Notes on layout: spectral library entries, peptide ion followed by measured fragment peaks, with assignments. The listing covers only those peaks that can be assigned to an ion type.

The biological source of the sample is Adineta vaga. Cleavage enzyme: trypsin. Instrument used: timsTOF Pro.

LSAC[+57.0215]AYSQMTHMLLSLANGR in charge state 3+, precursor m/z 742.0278
530.307 19 y5
617.339 24 y6
730.425 28 y7
843.507 25 y8
974.540 18 y9
1111.606 15 y10
1212.654 12 y11
1471.760 12 y13
1558.785 76 y14
1721.843 87 y15
1792.880 100 y16
1952.914 60 y17
2023.951 52 y18
2110.981 46 y19
2224.085 19 precursor
Confidence: 99%

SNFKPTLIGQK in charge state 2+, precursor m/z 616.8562
258.141 2 y2-NH3
276.171 8 internal-FK
315.165 3 y3-NH3
332.126 3 b3-NH3
332.192 4 y3
349.151 3 b3
445.280 5 y4
460.219 3 b4-NH3
516.315 2 y9++
558.367 3 y5
573.340 3 y10++
610.353 5 internal-PTLIGQ
642.372 2 y6-NH3
659.410 5 y6
738.452 10 y7-H2O
739.435 6 y7-NH3
756.462 100 y7
788.431 8 b7
867.531 3 y8-NH3
884.557 16 y8
901.523 6 b8
958.535 5 b9
1031.622 6 y9
1232.701 85 precursor
Confidence: 99%